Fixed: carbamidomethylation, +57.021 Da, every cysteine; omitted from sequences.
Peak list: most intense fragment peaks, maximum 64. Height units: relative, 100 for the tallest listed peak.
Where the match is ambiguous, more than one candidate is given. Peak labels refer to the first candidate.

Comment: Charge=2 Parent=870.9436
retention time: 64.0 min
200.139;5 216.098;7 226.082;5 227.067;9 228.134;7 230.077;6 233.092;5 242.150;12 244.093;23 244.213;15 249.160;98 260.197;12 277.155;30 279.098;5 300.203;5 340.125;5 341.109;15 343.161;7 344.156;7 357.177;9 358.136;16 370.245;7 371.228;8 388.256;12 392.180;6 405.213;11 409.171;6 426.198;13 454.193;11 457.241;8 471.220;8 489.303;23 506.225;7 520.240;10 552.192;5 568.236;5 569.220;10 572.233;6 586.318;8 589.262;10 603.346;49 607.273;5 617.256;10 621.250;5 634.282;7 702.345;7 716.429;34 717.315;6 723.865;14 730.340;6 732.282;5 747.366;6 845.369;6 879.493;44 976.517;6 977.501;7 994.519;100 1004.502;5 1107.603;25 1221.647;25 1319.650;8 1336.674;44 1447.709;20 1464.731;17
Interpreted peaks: 260.197 y2, 388.256 y3, 489.303 y4, 603.346 y5, 716.429 y6, 879.493 y7, 994.519 y8, 1107.603 y9, 1221.647 y10, 1336.674 y11, 1464.731 y12, 277.155 b2, 405.213 b3, 520.240 b4, 634.282 b5, 747.366 b6, 370.245 y3-H2O, 371.228 y3-NH3, 586.318 y5-NH3, 976.517 y8-H2O, 977.501 y8-NH3, 1319.650 y11-NH3, 1447.709 y12-NH3, 723.865 y12-H2O++, 617.256 b5-NH3, 730.340 b6-NH3, 845.369 b7-NH3, 249.160 a2, 200.139 int NI-CO, 216.098 int NT, 228.134 int NI, 230.077 int DN, 242.150 int LQ, 244.093 int QD, 279.098 int DY, 343.161 int DNI, 344.156 int NTQ, 357.177 int LQD, 358.136 int QDN, 392.180 int IDY, 457.241 int INTQ, 471.220 int LQDN, 506.225 int NIDY
Assignment: YLQDNIDYINTQIK, firm
Elemental formula: C78H121N19O26; Theoretical neutral mass: 1739.8730 Da; Bonds covered: 11 of 13; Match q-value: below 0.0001; Protein match: Phospholipase B-like (EHI_118820, C4LYN0); Organism: Entamoeba histolytica; Measured neutral mass: 1739.873 Da

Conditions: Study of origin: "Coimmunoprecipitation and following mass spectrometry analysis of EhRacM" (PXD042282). The origin of the sample is Entamoeba histolytica HM-1:IMSS. The sample: strain: HM-1:IMSS; material: trophozoites; genotype: empty vector (pEhEx-HA mock); treatment: DSP crosslinking; medium: BIS medium; extract: anti-HA co-immunoprecipitation eluate. Protein cleavage by trypsin. Data were collected on Orbitrap Fusion Lumos.